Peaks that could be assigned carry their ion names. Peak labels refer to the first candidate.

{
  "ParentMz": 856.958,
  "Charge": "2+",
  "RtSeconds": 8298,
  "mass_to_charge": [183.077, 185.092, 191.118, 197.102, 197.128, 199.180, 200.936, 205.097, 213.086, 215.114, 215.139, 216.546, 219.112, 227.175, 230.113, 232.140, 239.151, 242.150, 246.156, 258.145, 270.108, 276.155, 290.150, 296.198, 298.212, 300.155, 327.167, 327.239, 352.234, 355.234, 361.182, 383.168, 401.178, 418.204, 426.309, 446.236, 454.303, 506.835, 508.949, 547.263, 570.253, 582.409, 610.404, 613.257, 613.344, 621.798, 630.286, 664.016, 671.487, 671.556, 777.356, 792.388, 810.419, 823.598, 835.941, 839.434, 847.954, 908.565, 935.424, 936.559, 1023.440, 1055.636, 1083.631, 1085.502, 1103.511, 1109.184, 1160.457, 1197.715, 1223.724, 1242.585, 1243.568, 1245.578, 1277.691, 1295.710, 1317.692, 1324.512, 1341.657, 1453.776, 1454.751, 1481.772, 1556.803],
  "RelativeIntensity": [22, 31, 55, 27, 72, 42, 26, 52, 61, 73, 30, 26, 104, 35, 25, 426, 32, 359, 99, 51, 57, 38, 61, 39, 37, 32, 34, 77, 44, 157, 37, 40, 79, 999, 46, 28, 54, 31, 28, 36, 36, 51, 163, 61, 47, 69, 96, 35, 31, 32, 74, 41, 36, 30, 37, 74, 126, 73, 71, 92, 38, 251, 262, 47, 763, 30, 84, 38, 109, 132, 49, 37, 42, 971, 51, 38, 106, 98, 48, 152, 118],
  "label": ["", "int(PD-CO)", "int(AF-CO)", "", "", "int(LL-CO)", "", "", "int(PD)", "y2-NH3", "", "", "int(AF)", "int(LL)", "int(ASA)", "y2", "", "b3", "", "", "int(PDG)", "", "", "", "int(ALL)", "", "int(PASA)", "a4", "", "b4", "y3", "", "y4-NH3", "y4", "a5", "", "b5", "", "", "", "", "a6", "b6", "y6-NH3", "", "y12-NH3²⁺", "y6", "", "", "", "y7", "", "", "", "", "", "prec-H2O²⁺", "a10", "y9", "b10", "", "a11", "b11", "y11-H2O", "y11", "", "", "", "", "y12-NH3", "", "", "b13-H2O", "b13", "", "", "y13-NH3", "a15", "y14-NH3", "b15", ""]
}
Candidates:
  GALLVRPASAFPDGEGR, probability 99%
PTMs: none
Elemental formula: C75H121N23O23
Matched intensity: 78%
Backbone bonds with an ion: 10 of 16
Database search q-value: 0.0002
From protein: Thioredoxin (CT1215, Q8KD40)
Precursor neutral mass: 1711.901 Da

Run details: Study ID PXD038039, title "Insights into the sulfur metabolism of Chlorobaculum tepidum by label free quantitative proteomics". The biological material was derived from Chlorobaculum tepidum TLS. Recorded for this sample: material: whole cell lysate; time: 40 hours post incubation. Digested with trypsin. Fragmentation mode: HCD.